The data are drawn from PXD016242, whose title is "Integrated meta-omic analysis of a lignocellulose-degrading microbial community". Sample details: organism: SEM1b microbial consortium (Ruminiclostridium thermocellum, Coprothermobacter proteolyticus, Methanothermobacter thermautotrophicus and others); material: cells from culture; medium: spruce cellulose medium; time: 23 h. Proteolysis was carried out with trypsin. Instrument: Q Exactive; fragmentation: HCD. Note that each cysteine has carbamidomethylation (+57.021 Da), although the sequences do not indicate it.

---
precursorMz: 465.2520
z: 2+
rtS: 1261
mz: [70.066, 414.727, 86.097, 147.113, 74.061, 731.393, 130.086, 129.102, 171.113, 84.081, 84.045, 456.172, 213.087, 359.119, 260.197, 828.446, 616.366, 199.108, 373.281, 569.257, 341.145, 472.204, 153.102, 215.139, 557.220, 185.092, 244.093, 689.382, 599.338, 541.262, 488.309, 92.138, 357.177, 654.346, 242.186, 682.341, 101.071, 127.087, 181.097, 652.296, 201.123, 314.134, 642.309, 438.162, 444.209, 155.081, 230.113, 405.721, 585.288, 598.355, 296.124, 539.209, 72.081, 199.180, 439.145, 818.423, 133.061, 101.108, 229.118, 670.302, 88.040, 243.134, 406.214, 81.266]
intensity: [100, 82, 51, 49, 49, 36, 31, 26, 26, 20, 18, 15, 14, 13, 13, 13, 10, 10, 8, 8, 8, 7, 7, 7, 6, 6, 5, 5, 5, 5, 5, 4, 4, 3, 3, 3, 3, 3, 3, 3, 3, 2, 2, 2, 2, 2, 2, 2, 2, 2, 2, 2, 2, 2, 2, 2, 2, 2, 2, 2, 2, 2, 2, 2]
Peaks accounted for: y1 (147.113); y2 (260.197); y3 (373.281); y4 (488.309); y5 (616.366); y6 (731.393); y7 (828.446); y7^2 (414.727); b2 (199.108); b3 (314.134); b5 (557.220); b6 (670.302); y1-18 (129.102); y1-17 (130.086); y2-18 (242.186); y5-18 (598.355); y5-17 (599.338); y7-18^2 (405.721); y7-17^2 (406.214); b2-18 (181.097); b3-18 (296.124); b5-18 (539.209); b6-18 (652.296); a1 (74.061); a2 (171.113); a6 (642.309); int(PD-28) (185.092); int(DL-28) (201.123); int(PD) (213.087); int(DL) (229.118); int(DQ) (244.093); int(PDQ) (341.145); int(QDL) (357.177); int(DQD) (359.119); int(PDQD) (456.172); int(DQDL) (472.204); int(PDQDL) (569.257); int(PDQDLL) (682.341); imm. P (70.066); imm. Q-17 (84.045); imm. K-17 (84.081); imm. L/I (86.097); imm. D (88.040); imm. Q (101.071); imm. K (101.108)
Proposed peptide: TPDQDLLK
Chance of being right: 99%
Also possible: none
Modifications: none | Formula: C40H68N10O15 | Calculated mass: 928.4866 Da | Precursor error: +3.1 ppm | Matched intensity: 92% | Cleavages seen: 7 of 7 | Protein's organism: Acetivibrio thermocellus